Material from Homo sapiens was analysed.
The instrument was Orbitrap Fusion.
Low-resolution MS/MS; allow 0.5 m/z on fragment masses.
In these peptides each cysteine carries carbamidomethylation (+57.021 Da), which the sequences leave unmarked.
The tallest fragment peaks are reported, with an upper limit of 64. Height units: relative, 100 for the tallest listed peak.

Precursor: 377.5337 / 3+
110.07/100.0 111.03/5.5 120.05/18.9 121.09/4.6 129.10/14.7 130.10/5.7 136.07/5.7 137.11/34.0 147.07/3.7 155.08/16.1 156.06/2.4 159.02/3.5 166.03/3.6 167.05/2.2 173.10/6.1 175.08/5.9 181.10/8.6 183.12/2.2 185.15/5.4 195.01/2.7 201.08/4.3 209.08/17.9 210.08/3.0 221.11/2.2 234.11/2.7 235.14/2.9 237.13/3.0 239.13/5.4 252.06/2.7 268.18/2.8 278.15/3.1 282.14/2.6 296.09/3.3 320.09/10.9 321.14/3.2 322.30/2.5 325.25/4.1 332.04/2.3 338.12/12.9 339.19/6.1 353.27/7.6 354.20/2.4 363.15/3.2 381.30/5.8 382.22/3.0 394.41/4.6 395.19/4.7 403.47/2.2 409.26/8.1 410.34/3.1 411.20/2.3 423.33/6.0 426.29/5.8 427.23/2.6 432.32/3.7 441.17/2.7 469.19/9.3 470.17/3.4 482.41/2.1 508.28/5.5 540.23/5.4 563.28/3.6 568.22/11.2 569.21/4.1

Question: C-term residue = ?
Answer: That is lysine (K).

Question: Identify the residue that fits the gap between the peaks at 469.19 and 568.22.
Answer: The gap equals 99.03 and corresponds to valine (V), which has a residue mass of 99.07.

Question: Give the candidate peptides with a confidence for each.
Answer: HAEMVHTGLK(+8) [0.99]

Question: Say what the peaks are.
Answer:
immonium H: 110.07
y1-H2O: 137.11
y1: 155.08
a2: 181.10
b2: 209.08
y2: 268.18
b3-H2O: 320.09
y3: 325.25
b3: 338.12
y4-NH3: 409.26
y4-NH3 13C: 410.34
y4: 426.29
b4: 469.19
b4 13C: 470.17
y5: 563.28
b5: 568.22
b5 13C: 569.21

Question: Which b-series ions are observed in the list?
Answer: b2, b3, b4 and b5.

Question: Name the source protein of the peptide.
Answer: Adenylyl cyclase-associated protein 1 (CAP1, Q01518), residues 72 to 81.